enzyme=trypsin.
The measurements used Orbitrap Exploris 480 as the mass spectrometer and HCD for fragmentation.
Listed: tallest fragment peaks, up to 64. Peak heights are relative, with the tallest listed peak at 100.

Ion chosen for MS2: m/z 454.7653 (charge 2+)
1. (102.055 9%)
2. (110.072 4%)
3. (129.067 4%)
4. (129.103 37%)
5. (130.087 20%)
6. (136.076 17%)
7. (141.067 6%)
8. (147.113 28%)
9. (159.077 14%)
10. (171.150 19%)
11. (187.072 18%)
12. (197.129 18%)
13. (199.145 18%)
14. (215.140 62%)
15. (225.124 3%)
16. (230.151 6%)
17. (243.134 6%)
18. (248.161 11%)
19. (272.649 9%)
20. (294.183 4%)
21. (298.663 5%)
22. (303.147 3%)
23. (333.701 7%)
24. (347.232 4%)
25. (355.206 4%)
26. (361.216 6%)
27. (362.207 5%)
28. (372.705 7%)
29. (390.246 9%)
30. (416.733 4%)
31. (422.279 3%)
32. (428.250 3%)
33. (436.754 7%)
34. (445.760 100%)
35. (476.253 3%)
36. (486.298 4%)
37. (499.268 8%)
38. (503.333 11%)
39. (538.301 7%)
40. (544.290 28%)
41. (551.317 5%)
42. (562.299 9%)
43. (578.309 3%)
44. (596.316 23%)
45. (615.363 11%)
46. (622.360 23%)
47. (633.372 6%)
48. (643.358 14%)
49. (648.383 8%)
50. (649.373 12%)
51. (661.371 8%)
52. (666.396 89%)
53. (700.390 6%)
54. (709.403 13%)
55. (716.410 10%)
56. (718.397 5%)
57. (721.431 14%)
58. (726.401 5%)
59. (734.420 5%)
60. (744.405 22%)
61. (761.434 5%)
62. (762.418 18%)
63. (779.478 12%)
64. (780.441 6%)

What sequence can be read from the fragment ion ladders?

Given a precursor m/z of 454.7653 and a charge of 2+, the neutral mass equals 907.516 Da.

y ions, from the C-terminus, starting at water plus a proton (19.018):
y1 147.113: +128.095 = K
y2 248.161: +101.048 = T
y3 347.232: +99.071 = V
y4 503.333: +156.101 = R
y5 666.396: +163.063 = Y
y6 779.478: +113.082 = L/I
Step from the last y ion to MH+: 129.05 = E

b series, read from the N-terminus, beginning at a proton (1.007):
b2 243.134: +242.127 = possibly E + L/I, or K + N (order not shown)
b4 562.299: +319.165 = possibly R + Y (order not shown)
b5 661.371: +99.072 = V
b6 762.418: +101.047 = T
From the end of the b ladder to the whole peptide (MH+, less water): 128.09 = K

The peptide comes out as EIYRVTK, calculated mass 907.513 Da. Telling L from I takes more than these masses.

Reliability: secure, 99%
Matched peaks: a1 102.055, y1-H2O 129.103, y1-NH3 130.087, imm. Y 136.076, y1 147.113, a2 215.140, b2-H2O 225.124, y2-H2O 230.151, b2 243.134, y2 248.161, b4-H2O++ 272.649, y5++ 333.701, y3 347.232, b6-H2O++ 372.705, y6++ 390.246, precursor-H2O++ 445.760, y4-NH3 486.298, y4 503.333, b4-H2O 544.290, b4 562.299, a5 633.372, b5-H2O 643.358, y5-H2O 648.383, y5-NH3 649.373, b5 661.371, y5 666.396, a6 734.420, b6-H2O 744.405, b6 762.418, y6 779.478